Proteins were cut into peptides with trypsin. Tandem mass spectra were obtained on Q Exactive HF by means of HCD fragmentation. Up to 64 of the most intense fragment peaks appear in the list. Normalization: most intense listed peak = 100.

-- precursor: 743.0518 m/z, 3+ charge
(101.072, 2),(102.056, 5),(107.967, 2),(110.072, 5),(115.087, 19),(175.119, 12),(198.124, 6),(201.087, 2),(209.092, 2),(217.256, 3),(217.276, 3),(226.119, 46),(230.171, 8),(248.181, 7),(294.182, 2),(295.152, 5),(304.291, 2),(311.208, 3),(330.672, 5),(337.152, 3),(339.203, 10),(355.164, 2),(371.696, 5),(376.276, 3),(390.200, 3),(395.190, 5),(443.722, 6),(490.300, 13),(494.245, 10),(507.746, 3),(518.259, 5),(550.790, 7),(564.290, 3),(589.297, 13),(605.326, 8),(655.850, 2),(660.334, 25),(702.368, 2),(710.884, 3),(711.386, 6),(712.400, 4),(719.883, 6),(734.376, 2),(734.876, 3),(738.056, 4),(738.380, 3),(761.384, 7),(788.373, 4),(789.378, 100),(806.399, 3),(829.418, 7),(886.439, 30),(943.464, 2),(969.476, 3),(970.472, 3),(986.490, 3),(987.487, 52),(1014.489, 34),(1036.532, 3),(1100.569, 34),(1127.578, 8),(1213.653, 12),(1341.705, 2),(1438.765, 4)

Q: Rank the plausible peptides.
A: (tmt)-C(cam)QAAEPQIITGSHDTTIR
Confidence in the match: very strong, 99%

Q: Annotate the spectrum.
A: 175.119 y1 +R | 490.300 y4 +TTI | 605.326 y5 +D | 371.696 y6 2+ +H | 829.418 y7 +S | 443.722 y8 2+ +G | 987.487 y9 +T | 494.245 y9 2+ | 1100.569 y10 +I | 550.790 y10 2+ | 1213.653 y11 +I | 1438.765 y13 +PQ | 719.883 y13 2+ | 390.200 b1 +(tmt)-C(cam) | 518.259 b2 +Q | 589.297 b3 +A | 660.334 b4 +A | 789.378 b5 +E | 1014.489 b7 +PQ | 1127.578 b8 +I | 1341.705 b10 +IT | 970.472 b16 2+ | 969.476 y9-H2O | 710.884 y13-H2O 2+ | 761.384 a5 | 986.490 a7 | 198.124 int PQ-CO | 201.087 int AE | 226.119 int PQ | 337.152 int EPQ-H2O | 339.203 int PQI | 355.164 int EPQ | 101.072 imm Q | 102.056 imm E | 110.072 imm H | 230.171 tag ion

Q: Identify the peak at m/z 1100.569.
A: The signal at m/z 1100.569 corresponds to y10, namely the last 10 residues (ITGSHDTTIR), charge 1+.